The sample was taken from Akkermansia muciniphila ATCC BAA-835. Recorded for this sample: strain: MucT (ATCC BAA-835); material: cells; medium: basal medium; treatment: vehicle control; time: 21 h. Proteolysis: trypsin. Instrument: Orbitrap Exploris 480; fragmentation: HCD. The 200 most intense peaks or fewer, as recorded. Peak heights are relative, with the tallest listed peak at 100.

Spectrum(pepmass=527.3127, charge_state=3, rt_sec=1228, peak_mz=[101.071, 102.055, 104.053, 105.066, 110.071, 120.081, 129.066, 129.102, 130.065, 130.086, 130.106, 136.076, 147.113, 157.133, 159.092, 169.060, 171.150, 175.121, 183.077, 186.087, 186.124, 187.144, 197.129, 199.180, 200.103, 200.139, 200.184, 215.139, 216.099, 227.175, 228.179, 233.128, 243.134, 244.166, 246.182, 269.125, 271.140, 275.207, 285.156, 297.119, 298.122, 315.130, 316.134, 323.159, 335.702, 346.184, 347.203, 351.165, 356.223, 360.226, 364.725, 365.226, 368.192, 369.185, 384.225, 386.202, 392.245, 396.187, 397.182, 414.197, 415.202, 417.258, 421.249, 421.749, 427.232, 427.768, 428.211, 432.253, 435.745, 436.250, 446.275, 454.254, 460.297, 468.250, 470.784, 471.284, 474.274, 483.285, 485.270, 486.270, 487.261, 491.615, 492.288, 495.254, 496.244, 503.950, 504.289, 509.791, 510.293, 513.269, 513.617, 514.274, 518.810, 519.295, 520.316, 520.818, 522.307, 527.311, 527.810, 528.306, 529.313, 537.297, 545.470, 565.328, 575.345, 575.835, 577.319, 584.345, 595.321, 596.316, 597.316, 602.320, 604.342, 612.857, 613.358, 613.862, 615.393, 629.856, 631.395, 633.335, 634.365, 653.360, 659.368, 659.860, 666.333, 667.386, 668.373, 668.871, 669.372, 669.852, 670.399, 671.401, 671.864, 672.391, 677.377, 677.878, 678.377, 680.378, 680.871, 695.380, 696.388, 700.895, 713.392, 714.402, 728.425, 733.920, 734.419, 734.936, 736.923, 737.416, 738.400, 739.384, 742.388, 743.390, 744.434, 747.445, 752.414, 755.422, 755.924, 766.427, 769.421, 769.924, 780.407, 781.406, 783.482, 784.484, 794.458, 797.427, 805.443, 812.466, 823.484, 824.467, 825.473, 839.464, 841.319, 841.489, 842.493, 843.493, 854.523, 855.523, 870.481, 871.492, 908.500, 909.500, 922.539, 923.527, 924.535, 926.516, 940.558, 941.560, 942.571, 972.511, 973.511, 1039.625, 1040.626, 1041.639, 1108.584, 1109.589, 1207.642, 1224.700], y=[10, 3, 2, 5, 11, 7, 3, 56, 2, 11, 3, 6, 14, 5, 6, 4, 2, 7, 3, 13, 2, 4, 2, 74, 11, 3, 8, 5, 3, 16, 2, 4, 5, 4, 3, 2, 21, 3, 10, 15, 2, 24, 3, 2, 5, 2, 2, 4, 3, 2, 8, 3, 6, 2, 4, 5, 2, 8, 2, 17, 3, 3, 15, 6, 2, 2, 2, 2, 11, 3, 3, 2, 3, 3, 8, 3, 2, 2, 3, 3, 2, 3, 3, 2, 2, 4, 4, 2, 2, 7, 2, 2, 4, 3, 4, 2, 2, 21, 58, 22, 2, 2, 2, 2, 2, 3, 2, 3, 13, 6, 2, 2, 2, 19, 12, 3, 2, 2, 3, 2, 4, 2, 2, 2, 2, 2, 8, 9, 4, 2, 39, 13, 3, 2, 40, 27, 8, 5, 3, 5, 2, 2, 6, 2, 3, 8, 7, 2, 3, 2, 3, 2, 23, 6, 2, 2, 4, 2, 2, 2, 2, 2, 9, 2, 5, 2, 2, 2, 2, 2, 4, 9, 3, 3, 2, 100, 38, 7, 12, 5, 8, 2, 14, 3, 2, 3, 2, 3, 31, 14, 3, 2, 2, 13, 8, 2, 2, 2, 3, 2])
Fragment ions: 147.113 -> y1, 246.182 -> y2, 360.226 -> y3, 615.393 -> y5, 744.434 -> y6, 841.489 -> y7, 421.249 -> y7 2+, 940.558 -> y8, 470.784 -> y8 2+, 1039.625 -> y9, 520.316 -> y9 2+, 584.345 -> y10 2+, 1224.700 -> y11, 612.857 -> y11 2+, 677.377 -> y12 2+, 733.920 -> y13 2+, 227.175 -> b2, 129.102 -> y1-H2O, 130.086 -> y1-NH3, 823.484 -> y7-H2O, 824.467 -> y7-NH3, 922.539 -> y8-H2O, 923.527 -> y8-NH3, 575.345 -> y10-H2O 2+, 575.835 -> y10-NH3 2+, 604.342 -> y11-NH3 2+, 668.373 -> y12-H2O 2+, 668.871 -> y12-NH3 2+, 659.368 -> b12-NH3 2+, 199.180 -> a2, 527.311 -> p 3+, 186.087 -> internal-GQ, 197.129 -> internal-VP, 215.139 -> internal-IE-CO, 243.134 -> internal-IE, 285.156 -> internal-GQV, 297.119 -> internal-EGQ-H2O, 315.130 -> internal-EGQ, 384.225 -> internal-GQVV, 414.197 -> internal-EGQV, 428.211 -> internal-IEGQ, 596.316 -> internal-PERVN, 695.380 -> internal-PERVNV, 101.071 -> imm Q, 102.055 -> imm E, 130.106 -> y1-H2O isotope, 200.184 -> a2 isotope, 228.179 -> b2 isotope, 298.122 -> internal-EGQ-H2O isotope, 316.134 -> internal-EGQ isotope, 415.202 -> internal-EGQV isotope, 421.749 -> y7 2+ isotope, 471.284 -> y8 2+ isotope, 520.818 -> y9 2+ isotope, 597.316 -> internal-PERVN isotope, 613.358 -> y11 2+ isotope, 613.862 -> y11 2+ 2nd isotope, 669.372 -> y12-NH3 2+ isotope, 677.878 -> y12 2+ isotope, 678.377 -> y12 2+ 2nd isotope, 696.388 -> internal-PERVNV isotope, 734.419 -> y13 2+ isotope, 825.473 -> y7-NH3 isotope, 842.493 -> y7 isotope, 843.493 -> y7 2nd isotope, 924.535 -> y8-NH3 isotope, 941.560 -> y8 isotope, 942.571 -> y8 2nd isotope, 1040.626 -> y9 isotope
Peptide call: LIEGQVVPERVNVK (99%)
PTMs: none
Precursor error: +4.4 ppm
Explained intensity: 56%
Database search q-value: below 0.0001
Observed mass: 1578.916 Da
Residues whose order the peaks leave open: R10-V11
Probable co-eluting peptide: ALKFYASVR [z=2] - 175.121 -> y1, 432.253 -> y4, 595.321 -> y5, 742.388 -> y6, 870.481 -> y7